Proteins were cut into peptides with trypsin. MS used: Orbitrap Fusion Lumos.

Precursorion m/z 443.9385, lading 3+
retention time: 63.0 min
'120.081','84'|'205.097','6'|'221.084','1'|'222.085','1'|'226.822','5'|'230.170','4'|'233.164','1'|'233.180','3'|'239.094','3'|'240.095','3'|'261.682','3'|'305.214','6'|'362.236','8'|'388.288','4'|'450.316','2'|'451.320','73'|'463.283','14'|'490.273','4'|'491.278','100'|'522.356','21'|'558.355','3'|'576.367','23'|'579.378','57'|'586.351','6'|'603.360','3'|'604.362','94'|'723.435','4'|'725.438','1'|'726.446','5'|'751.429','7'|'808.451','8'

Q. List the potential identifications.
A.
1. [+304.2071]-GELFGAK[+304.2071], probability 99%

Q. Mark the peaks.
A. 120.081 imm F, 205.097 internal-FG, 261.682 y2++, 305.214 whole tag, 362.236 b1+, 451.320 y1+, 463.283 a2+, 491.278 b2+, 522.356 y2+, 576.367 a3+, 579.378 y3+, 586.351 b3-H2O+, 604.362 b3+, 723.435 a4+, 726.446 y4+, 751.429 b4+, 808.451 b5+

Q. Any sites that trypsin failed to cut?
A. No, none.